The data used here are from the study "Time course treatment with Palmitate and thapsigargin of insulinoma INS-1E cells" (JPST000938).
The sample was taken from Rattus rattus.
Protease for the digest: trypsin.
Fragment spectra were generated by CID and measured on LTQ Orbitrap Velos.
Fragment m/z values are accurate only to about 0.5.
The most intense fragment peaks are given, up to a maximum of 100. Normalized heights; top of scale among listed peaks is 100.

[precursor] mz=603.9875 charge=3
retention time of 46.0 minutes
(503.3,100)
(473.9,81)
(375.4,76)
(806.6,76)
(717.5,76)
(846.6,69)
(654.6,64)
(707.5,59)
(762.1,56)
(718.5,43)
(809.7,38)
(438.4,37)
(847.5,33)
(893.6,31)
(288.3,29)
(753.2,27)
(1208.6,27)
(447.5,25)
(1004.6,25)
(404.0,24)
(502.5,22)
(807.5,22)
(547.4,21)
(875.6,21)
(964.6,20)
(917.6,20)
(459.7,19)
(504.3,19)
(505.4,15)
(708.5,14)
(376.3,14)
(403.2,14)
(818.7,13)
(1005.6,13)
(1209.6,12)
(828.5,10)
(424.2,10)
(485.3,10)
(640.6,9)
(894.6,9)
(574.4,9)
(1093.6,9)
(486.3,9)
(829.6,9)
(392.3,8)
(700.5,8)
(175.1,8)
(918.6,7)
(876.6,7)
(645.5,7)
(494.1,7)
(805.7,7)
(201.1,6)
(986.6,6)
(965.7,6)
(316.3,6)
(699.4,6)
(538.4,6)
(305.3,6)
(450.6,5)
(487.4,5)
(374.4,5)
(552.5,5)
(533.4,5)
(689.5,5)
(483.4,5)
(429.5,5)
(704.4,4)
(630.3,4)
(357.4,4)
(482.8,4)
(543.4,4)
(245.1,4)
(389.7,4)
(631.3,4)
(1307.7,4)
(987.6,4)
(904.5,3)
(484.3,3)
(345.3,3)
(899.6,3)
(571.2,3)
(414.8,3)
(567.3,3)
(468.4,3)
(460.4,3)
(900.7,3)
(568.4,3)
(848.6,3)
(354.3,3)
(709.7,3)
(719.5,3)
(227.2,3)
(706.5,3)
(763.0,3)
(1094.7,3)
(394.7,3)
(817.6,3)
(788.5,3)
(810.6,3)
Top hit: [+304.2054]-SLSDVSAEDVQSLR
How sure: confident, 99%
Alternatives: none found
PTMs: an iTRAQ 8-plex tag on the N-terminus
Elemental formula: C68[13C]7H128N21[15N]O29
Precursor error: -0.9 ppm
Matched intensity: 79%
Bond coverage: 11 of 13
Neutral mass: 1808.941 Da
Matched peaks:
mz,ion
503.3,y4
473.9,b7-H2O 2+
375.4,y3
806.6,b5
717.5,y6
846.6,y7
654.6,b10 2+
707.5,b4
762.1,b12 2+
809.7,b13-H2O 2+
847.5,y7 isotope
893.6,b6
288.3,y2
753.2,b12-H2O 2+
1208.6,b9
447.5,b6 2+
1004.6,y9
404.0,b5 2+
807.5,b5 isotope
547.4,b8 2+
875.6,b6-H2O
964.6,b7
917.6,y8
459.7,y8 2+
504.3,y4 isotope
708.5,b4 isotope
376.3,y3 isotope
818.7,b13 2+
1005.6,y9 isotope
1209.6,b9 isotope
828.5,y7-H2O
424.2,y7 2+
485.3,y4-H2O
894.6,b6 isotope
574.4,b3-H2O
1093.6,b8
392.3,b1
175.1,y1
918.6,y8 isotope
876.6,b6-H2O isotope
986.6,y9-H2O
965.7,b7 isotope
699.4,y6-H2O
552.5,y10 2+
689.5,b4-H2O
357.4,y3-H2O
1307.7,b10
1094.7,b8 isotope
788.5,b5-H2O